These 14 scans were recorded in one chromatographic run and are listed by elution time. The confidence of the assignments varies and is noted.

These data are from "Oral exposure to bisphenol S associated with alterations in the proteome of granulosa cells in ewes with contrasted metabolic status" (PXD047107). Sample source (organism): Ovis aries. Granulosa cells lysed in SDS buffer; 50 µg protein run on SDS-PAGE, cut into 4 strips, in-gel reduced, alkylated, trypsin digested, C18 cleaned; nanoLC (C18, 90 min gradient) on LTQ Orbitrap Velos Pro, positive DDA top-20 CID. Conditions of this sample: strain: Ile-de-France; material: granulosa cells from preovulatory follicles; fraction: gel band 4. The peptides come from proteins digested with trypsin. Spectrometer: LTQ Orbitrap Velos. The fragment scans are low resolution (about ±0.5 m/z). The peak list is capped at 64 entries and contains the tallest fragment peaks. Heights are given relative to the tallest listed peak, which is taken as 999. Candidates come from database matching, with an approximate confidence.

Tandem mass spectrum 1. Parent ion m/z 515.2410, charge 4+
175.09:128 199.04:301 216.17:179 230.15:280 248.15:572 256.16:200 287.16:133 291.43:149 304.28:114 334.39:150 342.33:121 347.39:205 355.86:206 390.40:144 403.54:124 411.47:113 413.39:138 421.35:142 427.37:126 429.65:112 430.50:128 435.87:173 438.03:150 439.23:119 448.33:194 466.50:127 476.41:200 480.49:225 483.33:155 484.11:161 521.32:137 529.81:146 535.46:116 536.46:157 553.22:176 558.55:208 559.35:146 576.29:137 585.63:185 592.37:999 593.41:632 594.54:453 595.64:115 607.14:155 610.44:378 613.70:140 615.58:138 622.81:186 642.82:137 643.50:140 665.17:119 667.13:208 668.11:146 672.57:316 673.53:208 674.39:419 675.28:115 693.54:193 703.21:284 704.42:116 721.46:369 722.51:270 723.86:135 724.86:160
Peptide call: [Carbamidomethyl]-SKSSYTC[Carbamidomethyl]EVTHEGSTVTK, tentative, 40%; or SK[Carbamidomethyl]SSYTC[Carbamidomethyl]EVTHEGSTVTK, doubtful, 20%
These differ only in where the modification sits.
Labelled peaks for the first candidate: y2 at 248.15, y3 at 347.39, y4 at 448.33, y5 at 535.46, y6 at 592.37, y7 at 721.46, y9(2+) at 480.49, y10(2+) at 529.81, y12(2+) at 674.39, b5 at 610.44, y13(2+) or b12-H2O(2+) at 724.86

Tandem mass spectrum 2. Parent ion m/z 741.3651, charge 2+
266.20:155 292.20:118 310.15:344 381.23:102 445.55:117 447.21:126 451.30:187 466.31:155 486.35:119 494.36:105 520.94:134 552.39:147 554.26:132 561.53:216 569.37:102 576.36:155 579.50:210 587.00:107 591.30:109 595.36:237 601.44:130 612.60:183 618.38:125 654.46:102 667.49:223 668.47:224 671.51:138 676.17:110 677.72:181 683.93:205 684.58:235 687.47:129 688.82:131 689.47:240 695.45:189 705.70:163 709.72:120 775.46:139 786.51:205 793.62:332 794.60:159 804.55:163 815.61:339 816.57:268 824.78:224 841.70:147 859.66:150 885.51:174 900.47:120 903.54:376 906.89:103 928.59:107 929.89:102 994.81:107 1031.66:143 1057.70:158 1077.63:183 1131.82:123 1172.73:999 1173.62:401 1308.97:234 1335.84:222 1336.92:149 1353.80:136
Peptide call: ALEHKVDLEDYK + a sodium ion in place of a proton (+21.982 Da) (site open), fairly confident, 90%
Labelled peaks: y2 at 310.15, y4 at 576.36, y5 at 689.47, y6 at 804.55, y7 at 903.54, y8 at 1031.66, b4 at 451.30, b5 at 579.50, b7 at 793.62, b9 at 1057.70, b10 at 1172.73, b11 at 1335.84, y6-H2O at 786.51, y7-H2O at 885.51, b5-H2O at 561.53, b7-H2O at 775.46, b7 isotope at 794.60, b10 isotope at 1173.62, b11 isotope at 1336.92

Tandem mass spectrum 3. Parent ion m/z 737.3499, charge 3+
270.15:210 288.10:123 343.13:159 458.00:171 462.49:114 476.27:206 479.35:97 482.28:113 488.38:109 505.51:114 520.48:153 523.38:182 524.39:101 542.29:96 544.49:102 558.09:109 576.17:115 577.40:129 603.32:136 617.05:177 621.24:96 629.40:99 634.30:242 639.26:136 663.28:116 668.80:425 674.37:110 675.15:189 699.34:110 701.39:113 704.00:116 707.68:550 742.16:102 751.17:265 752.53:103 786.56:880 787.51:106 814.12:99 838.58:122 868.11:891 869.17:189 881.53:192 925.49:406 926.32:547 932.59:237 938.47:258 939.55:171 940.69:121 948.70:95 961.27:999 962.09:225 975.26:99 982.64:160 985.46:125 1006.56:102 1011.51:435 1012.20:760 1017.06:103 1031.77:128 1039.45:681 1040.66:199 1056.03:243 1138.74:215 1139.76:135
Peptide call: TSTADYASFKVTGENDK[Carbamidomethyl]YR, leaning, 70%
Labelled peaks: y3 at 523.38, y5 at 752.53, y6 at 881.53, y7 at 938.47, y8 at 1039.45, y8(2+) at 520.48, y9 at 1138.74, y11(2+) at 707.68, y12(2+) at 751.17, y13(2+) at 786.56, y14(2+) at 868.11, y15(2+) at 925.49, y16(2+) at 961.27, y17(2+) at 1011.51, b5 at 476.27, b6 at 639.26, y7 isotope at 939.55, y9 isotope at 1139.76

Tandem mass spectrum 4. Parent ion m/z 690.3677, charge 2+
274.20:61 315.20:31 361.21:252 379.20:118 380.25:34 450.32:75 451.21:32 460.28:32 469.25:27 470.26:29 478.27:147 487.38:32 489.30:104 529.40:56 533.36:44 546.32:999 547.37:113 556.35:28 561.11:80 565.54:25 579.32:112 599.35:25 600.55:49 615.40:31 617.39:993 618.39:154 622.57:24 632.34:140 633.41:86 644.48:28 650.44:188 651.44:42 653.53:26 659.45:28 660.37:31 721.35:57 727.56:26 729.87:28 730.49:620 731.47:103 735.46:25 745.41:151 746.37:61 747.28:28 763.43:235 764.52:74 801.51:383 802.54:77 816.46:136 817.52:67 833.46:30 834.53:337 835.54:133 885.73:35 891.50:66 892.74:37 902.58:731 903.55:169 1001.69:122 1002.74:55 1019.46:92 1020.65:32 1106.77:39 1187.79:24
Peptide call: YSQVTAIAGQSVR, confident, 99%
Mass error: +0.3 ppm
Labelled peaks: y2 at 274.20, y4 at 489.30, y5 at 546.32, y6 at 617.39, y7 at 730.49, y8 at 801.51, y9 at 902.58, y10 at 1001.69, y11(2+) at 565.54, b3 at 379.20, b4 at 478.27, b5 at 579.32, b6 at 650.44, b7 at 763.43, b8 at 834.53, b9 at 891.50, b10 at 1019.46, y5-NH3 at 529.40, y6-H2O at 599.35, b4-H2O at 460.28, b6-H2O at 632.34, b7-H2O at 745.41, b8-H2O at 816.46, b12-H2O at 1187.79, a4 at 450.32, a7 at 735.46, b3-H2O or y3 at 361.21, b3 isotope at 380.25, y5 isotope at 547.37, y6 isotope at 618.39, b6 isotope at 651.44, y7 isotope at 731.47, b7 isotope at 764.52, y8 isotope at 802.54, b8 isotope at 835.54, y9 isotope at 903.55, y10 isotope at 1002.74, b10 isotope at 1020.65

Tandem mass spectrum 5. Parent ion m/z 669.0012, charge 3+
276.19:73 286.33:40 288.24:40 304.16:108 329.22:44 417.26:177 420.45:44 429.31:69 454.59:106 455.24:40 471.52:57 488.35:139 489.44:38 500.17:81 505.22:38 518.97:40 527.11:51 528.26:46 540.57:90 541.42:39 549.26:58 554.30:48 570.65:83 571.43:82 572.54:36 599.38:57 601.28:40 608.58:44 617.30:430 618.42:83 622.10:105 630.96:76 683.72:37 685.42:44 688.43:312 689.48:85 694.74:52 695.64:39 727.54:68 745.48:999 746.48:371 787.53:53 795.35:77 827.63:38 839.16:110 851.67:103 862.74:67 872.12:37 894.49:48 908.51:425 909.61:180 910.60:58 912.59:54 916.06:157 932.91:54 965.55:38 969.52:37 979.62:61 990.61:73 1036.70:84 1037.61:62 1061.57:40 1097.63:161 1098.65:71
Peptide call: AAWGK[Carbamidomethyl]VGGNAGAYGAEALER, tentative, 55%; or [Carbamidomethyl]-AAWGKVGGNAGAYGAEALER, doubtful, 10%
These differ only in where the modification sits.
Labelled peaks for the first candidate: y2 at 304.16, y3 at 417.26, y4 at 488.35, y5 at 617.30, y6 at 688.43, y7 at 745.48, y8 at 908.51, y9 at 979.62, y10 at 1036.70, y10(2+) at 518.97, y17(2+) at 839.16, b3 at 329.22, b7 at 727.54, b10 at 969.52, b12 at 1097.63, b18(2+) at 851.67, b19(2+) at 916.06, y5-H2O at 599.38, b12-H2O(2+) or y16(3+) at 540.57, b13-H2O(2+) or y18(3+) at 622.10, y4 isotope at 489.44, y5 isotope at 618.42, y6 isotope at 689.48, y7 isotope at 746.48, y8 isotope at 909.61, y10 isotope at 1037.61, b12 isotope at 1098.65

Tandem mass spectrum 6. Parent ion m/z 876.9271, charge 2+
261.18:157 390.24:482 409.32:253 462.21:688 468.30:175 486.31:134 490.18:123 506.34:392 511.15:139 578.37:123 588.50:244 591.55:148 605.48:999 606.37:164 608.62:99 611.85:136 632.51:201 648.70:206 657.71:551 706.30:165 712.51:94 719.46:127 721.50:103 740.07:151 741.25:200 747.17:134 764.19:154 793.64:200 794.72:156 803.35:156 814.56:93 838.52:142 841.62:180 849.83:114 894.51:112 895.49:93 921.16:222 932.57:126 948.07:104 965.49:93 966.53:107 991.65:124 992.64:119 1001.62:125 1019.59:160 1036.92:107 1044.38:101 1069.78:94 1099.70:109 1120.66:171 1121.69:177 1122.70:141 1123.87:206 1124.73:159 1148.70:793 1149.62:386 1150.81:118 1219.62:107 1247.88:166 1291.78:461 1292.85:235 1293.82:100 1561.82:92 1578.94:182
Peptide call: INPDGSQSVVEVPYAR with a sodium ion in place of a proton (+21.982 Da); the site is not settled, fairly confident, 90%
Source protein: Uncharacterized protein (JEQ12_014602, A0A6P3E326)
Residues: 58-73
Labelled peaks: y3 at 409.32, y4 at 506.34, y5 at 605.48, y8 at 932.57, y12 at 1291.78, b4 at 462.21, b6 at 606.37, b11 at 1148.70, b15 at 1578.94, b8-H2O at 803.35, b15-NH3 at 1561.82, a6 at 578.37, a11 at 1120.66, y5-NH3 or b6-H2O at 588.50, b10-H2O or y9-H2O at 1001.62, b10 or y9 at 1019.59, b11 isotope at 1149.62, y12 isotope at 1292.85

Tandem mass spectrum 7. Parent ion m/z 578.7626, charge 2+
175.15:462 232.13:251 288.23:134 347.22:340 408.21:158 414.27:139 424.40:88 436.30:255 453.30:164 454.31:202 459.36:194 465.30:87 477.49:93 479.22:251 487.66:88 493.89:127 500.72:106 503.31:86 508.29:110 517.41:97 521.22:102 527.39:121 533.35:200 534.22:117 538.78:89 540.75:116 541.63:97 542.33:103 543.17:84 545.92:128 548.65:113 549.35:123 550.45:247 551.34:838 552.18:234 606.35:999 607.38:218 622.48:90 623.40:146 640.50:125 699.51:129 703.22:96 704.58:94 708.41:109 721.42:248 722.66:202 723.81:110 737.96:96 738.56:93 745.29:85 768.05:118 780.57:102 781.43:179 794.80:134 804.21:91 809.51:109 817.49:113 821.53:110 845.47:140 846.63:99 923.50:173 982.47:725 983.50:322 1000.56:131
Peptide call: GNLEDFFHR + a sodium ion in place of a proton (+21.982 Da) (site open), fairly confident, 90%
Labelled peaks: y1 at 175.15, y3 at 459.36, y4 at 606.35, y5 at 721.42, y8(2+) at 550.45, b4 at 436.30, b5 at 551.34, b7 at 845.47, b8 at 982.47, b5-H2O at 533.35, b5 isotope at 552.18, y4 isotope at 607.38, b7 isotope at 846.63, b8 isotope at 983.50

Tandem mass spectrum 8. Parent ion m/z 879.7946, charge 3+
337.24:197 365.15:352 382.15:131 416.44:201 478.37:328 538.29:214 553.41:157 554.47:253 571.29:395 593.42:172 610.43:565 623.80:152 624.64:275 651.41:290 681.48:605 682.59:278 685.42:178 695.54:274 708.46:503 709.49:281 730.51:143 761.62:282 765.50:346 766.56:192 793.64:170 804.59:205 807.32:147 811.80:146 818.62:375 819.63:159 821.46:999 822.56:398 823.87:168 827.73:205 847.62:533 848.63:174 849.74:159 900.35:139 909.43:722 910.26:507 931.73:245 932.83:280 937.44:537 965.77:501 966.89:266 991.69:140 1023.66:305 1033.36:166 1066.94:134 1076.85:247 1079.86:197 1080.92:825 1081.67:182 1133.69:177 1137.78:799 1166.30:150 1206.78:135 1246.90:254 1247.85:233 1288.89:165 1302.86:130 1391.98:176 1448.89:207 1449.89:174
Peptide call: AVGHLDDLPGTLSDLSDLH[Carbamidomethyl]AHKLR, doubtful, 30%; or AVGHLDDLPGTLSDLSDLHAHK[Carbamidomethyl]LR, doubtful, 20%; or AVGHLDDLPGTLSDLSDLHAH[Carbamidomethyl]KLR, doubtful, 20%
These differ only in where the modification sits.
Labelled peaks for the first candidate: y3 at 416.44, y4 at 553.41, y5 at 624.64, y6 at 818.62, y7 at 931.73, y9 at 1133.69, y10 at 1246.90, y11(2+) at 681.48, y12 at 1448.89, y16(2+) at 909.43, y17(2+) at 965.77, y19(2+) at 1080.92, b4 at 365.15, b5 at 478.37, b6 at 593.42, b7 at 708.46, b8 at 821.46, b7 isotope at 709.49, y6 isotope at 819.63, b8 isotope at 822.56, y10 isotope at 1247.85, y12 isotope at 1449.89

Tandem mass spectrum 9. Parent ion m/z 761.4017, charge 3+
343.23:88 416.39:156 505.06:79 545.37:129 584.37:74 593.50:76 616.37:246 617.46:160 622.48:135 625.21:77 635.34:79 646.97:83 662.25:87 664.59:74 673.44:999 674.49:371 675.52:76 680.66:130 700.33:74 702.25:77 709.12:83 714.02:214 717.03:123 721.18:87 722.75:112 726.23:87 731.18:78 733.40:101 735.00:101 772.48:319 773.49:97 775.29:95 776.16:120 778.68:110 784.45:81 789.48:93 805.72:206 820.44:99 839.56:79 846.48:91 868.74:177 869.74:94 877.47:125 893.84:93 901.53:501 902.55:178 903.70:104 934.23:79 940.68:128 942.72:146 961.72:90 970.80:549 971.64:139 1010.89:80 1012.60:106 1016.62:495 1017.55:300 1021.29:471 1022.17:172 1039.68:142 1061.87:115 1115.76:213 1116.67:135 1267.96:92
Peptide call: not identified

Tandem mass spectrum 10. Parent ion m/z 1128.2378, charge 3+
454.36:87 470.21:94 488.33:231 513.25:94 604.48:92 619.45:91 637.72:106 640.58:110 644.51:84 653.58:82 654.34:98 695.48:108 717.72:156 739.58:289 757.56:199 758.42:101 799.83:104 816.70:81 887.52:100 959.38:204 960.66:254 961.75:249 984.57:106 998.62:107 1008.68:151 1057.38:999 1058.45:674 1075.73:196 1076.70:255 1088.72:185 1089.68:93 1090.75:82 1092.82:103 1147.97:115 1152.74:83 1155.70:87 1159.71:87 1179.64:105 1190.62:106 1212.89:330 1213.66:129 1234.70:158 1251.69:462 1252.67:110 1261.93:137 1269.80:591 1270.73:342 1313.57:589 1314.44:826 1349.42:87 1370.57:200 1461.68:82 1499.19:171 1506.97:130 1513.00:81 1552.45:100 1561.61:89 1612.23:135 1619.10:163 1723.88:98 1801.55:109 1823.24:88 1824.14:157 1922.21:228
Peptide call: ATVVC[Carbamidomethyl]LISDFYPGSVNVVWKADGSTIN[Deamidated]QNVK, tentative, 55%; or ATVVC[Carbamidomethyl]LISDFYPGSVN[Deamidated]VVWKADGSTINQNVK, doubtful, 15%; or ATVVC[Carbamidomethyl]LISDFYPGSVNVVWKADGSTINQN[Deamidated]VK, doubtful, 5%
These differ only in where the modification sits.
Labelled peaks for the first candidate: y4 at 488.33, y10 at 1076.70, y13 at 1461.68, y18(3+) at 654.34, y20(2+) at 1057.38, y22(2+) at 1212.89, y24(2+) at 1313.57, y25(2+) at 1370.57, y27(2+) at 1506.97, b6 at 644.51, b7 at 757.56, b11 at 1269.80, b16 at 1723.88, b17 at 1823.24, b18 at 1922.21, b30(2+) at 1619.10, b7-H2O at 739.58, b10-H2O at 1088.72, b11-H2O at 1251.69, y16(2+) or y8-NH3 at 887.52, b7 isotope at 758.42, b10-H2O isotope at 1089.68, b11-H2O isotope at 1252.67, b11 isotope at 1270.73

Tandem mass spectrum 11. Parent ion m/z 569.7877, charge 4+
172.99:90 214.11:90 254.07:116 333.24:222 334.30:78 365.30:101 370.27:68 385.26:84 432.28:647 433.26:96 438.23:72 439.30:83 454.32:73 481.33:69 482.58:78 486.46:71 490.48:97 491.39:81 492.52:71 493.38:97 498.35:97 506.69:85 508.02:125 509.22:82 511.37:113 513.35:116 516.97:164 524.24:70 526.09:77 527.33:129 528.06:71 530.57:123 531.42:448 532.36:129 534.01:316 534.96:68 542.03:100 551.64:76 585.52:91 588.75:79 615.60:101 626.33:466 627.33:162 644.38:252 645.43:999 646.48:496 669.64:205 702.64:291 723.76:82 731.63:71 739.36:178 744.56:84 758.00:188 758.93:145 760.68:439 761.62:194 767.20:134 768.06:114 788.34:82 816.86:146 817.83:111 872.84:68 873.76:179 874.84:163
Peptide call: ATVVC[Carbamidomethyl]LISDFYPGSVNVVWK and a sodium ion in place of a proton (+21.982 Da), position not fixed by the fragments, tentative, 40%
Labelled peaks: y2 at 333.24, y3 at 432.28, y4 at 531.42, y5 at 645.43, y6 at 744.56, y9(2+) at 493.38, y13(2+) at 760.68, b6 at 644.38, b14(2+) at 767.20, b6-H2O at 626.33, b14-H2O(2+) at 758.00, b5-H2O or y4-H2O at 513.35, y14(2+) or b15(2+) at 816.86, y15(2+) or b16(2+) at 873.76, y3 isotope at 433.26, y4 isotope at 532.36, b6-H2O isotope at 627.33

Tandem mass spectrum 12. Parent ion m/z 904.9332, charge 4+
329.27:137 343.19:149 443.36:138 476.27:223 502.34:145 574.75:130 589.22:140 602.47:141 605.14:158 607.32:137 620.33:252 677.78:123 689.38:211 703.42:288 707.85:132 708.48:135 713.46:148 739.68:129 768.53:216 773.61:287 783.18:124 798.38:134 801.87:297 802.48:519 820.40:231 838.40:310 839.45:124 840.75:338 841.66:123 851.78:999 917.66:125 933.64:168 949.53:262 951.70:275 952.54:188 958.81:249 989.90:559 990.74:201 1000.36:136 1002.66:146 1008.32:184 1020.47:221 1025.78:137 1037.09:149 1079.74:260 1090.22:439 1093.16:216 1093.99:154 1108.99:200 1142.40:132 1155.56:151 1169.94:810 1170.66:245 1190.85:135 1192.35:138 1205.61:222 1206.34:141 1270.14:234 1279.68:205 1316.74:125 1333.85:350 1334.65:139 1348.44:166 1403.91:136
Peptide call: FQSSAVM[Oxidation]ALQEAC[Carbamidomethyl]EAYLVGLFE[Methyl]DTNLC[Carbamidomethyl]AIHAK, doubtful, 25%; or FQSSAVM[Oxidation]ALQEAC[Carbamidomethyl]EAYLVGLFED[Methyl]TNLC[Carbamidomethyl]AIHAK, doubtful, 10%
These differ only in where the modification sits.
Labelled peaks for the first candidate: y13(2+) at 773.61, y15(2+) at 851.78, y17(2+) at 989.90, y20(2+) at 1169.94, y23(2+) at 1333.85, b6 at 620.33, b8 at 838.40, b9 at 951.70, b10 at 1079.74, b12 at 1279.68, b17(2+) at 958.81, b18(2+) at 1008.32, b20(2+) at 1093.16, b6-H2O at 602.47, b9-H2O at 933.64, b17-H2O(2+) at 949.53, b8-H2O or b15(2+) at 820.40, b8 isotope at 839.45, b9 isotope at 952.54

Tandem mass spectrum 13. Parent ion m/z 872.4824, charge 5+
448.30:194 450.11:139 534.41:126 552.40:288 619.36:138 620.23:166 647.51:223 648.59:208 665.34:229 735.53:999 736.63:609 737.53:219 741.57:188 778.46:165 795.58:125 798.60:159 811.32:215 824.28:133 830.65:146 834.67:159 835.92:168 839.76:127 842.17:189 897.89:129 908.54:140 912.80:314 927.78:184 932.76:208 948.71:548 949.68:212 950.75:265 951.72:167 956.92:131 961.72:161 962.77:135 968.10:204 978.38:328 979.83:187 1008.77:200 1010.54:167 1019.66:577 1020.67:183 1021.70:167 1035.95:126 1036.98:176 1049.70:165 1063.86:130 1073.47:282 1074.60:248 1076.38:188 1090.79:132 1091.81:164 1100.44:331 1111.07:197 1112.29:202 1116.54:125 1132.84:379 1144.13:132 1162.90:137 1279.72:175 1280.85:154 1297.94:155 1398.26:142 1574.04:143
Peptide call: LLSHTLLVTLAC[Propionamide]HLPNDFTPAVHASLDKFLANVSTVLTSK, doubtful, 35%
Labelled peaks: y4 at 448.30, y7 at 735.53, y8 at 834.67, y9 at 948.71, y10 at 1019.66, y11 at 1132.84, y12 at 1279.72, b5 at 552.40, b6 at 665.34, b7 at 778.46, b10 at 1091.81, b11 at 1162.90, b5-H2O at 534.41, b6-H2O at 647.51, y7 isotope at 736.63, y9 isotope at 949.68, y10 isotope at 1020.67, y12 isotope at 1280.85

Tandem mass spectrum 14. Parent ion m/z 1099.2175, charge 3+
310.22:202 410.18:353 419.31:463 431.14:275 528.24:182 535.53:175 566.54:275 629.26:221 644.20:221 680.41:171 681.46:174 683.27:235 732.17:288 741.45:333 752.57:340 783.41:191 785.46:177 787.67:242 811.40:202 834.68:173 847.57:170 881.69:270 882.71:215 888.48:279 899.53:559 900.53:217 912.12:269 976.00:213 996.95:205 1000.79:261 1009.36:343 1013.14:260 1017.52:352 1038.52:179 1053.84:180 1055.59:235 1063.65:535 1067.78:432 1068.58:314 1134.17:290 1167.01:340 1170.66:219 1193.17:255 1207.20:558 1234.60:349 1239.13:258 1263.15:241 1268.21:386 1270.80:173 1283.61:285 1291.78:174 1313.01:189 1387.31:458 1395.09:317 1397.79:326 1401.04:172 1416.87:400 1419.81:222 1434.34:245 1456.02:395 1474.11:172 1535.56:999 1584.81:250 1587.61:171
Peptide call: LLDDSGNIAEELSILKWNTDSVEEFLSEK via the M+1 peak, fairly confident, 85%
Labelled peaks: y6 at 752.57, y7 at 881.69, y9 at 1067.78, y11 at 1283.61, y12 at 1397.79, y17(2+) at 1013.14, y19(2+) at 1134.17, y21(2+) at 1234.60, y25(2+) at 1419.81, b9 at 899.53, b12 at 1270.80, b16-H2O(2+) or y14-H2O(2+) at 847.57, b9 isotope at 900.53, y9 isotope at 1068.58